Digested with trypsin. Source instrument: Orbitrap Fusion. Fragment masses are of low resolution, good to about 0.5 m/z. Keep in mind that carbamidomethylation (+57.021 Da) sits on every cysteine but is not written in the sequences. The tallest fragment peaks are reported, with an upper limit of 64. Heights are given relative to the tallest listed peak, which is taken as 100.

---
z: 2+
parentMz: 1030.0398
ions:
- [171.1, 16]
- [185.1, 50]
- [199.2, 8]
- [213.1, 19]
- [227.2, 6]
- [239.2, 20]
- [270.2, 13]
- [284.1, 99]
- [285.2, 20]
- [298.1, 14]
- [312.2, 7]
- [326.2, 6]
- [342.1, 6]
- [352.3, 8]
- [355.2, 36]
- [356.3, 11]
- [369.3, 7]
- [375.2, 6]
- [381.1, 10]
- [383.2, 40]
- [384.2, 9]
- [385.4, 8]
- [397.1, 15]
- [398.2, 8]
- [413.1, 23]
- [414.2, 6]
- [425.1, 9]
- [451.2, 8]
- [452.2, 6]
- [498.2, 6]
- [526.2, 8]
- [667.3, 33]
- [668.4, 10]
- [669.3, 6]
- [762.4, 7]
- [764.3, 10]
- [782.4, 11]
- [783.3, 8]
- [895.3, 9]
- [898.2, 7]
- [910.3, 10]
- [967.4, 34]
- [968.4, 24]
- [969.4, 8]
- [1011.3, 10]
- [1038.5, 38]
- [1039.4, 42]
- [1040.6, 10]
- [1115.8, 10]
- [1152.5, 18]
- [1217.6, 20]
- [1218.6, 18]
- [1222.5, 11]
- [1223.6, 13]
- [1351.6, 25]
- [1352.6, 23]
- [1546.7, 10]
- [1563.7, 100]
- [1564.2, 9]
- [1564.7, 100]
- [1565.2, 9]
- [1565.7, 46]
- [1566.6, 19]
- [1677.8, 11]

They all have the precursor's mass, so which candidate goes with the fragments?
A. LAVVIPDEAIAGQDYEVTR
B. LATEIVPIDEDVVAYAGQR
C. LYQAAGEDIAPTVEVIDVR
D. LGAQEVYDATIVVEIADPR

Option A.

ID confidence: confident
Ions assigned:
y3 375.2
y5 667.3
y6 782.4
y7 910.3
y8 967.4
y9 1038.5
y11 1222.5
y12 1351.6
y14 1563.7
b2 185.1
b3 284.1
b4 383.2
y6-H2O 764.3
y14-NH3 1546.7
a4 355.2
b4 iso1 384.2
y5 iso1 668.4
y8 iso1 968.4
y12 iso1 1352.6